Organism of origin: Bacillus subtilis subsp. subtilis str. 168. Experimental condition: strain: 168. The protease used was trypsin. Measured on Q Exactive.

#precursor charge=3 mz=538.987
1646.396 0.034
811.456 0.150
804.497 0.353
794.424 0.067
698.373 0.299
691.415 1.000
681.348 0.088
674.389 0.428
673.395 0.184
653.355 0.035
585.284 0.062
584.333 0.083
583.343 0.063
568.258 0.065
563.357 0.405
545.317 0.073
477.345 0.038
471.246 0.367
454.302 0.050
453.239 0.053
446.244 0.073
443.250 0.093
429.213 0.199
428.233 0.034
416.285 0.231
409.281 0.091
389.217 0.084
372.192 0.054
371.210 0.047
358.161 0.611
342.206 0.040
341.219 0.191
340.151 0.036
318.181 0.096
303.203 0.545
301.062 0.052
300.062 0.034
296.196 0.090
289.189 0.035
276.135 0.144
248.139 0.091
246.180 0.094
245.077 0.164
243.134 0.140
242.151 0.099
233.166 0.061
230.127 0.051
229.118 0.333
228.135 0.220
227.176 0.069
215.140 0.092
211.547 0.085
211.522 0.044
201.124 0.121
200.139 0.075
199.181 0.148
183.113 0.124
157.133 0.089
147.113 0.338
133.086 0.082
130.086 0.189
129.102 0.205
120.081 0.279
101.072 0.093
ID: LDELLNLIQFIGVK - 99%
PTMs: none; Explained intensity: 82%; Bonds covered: 12 of 13; Measured neutral mass: 1613.939 Da
Ions assigned:
immonium Q	101.072
immonium F	120.081
y_1-H2O	129.102
y_1-NH3	130.086
y_1	147.113
internal LL-CO	199.181
internal LN-CO	200.139
a_2	201.124
internal EL-CO	215.140
internal LL	227.176
internal LN	228.135
b_2	229.118
internal IQ	242.151
internal EL	243.134
internal DE	245.077
y_2	246.180
internal QF-CO	248.139
internal QF	276.135
y_3	303.203
internal FIG	318.181
b_3-H2O	340.151
internal LLN	341.219
b_3	358.161
internal IQF	389.217
y_4	416.285
a_4	443.250
b_4-H2O	453.239
internal LLNL	454.302
b_4	471.246
y_5	563.357
b_5	584.333
y_6-NH3	674.389
b_6-NH3	681.348
y_6	691.415
b_6	698.373
b_7-NH3	794.424
y_7	804.497
b_7	811.456